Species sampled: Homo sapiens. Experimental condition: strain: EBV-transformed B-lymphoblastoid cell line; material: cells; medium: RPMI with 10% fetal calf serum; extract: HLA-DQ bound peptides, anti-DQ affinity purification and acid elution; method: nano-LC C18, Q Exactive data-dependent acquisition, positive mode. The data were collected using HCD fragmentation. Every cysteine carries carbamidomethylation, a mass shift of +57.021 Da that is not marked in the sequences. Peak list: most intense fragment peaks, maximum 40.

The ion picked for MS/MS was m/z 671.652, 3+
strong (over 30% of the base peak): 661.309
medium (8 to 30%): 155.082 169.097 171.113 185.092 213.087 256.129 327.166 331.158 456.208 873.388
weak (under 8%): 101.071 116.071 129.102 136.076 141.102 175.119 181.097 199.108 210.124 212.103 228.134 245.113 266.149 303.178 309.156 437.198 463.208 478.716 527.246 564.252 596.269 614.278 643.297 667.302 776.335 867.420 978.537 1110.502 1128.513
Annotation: 175.12 (y1 +R), 303.18 (y3 +AG), 463.21 (y4 +C), 564.25 (y5 +T), 661.31 (y6 +P), 331.16 (y6^2+), 776.34 (y7 +D), 873.39 (y8 +P), 437.20 (y8^2+), 1128.51 (y11 +PGT), 169.10 (b2 +AP), 527.25 (b5 +TQE), 614.28 (b6 +S), 643.30 (y6-H2O), 478.72 (y9-H2O^2+), 1110.50 (y11-H2O), 596.27 (b6-H2O), 667.30 (b7-H2O), 867.42 (b9-H2O), 141.10 (a2), 155.08 (PG internal), 171.11 (AV internal), 181.10 (PT-H2O internal), 185.09 (PD-CO internal), 199.11 (PT internal), 213.09 (PD internal), 256.13 (TPG internal), 309.16 (PTQ-H2O internal), 327.17 (PTQ internal), 456.21 (PTQE internal), 101.07 (imm Q)
Peptide matches:
- APTQESAVTPGTPDPTCAGR [high]
Mods: only the fixed ones
Protein: Tumor necrosis factor receptor superfamily member 13B (TNFRSF13B, O14836)
Protein's organism: Homo sapiens
Precursor neutral mass: 2011.934 Da
Residues whose order the peaks leave open: A1-P2, T3-E5, A7-T9, P10-T12, A18-G19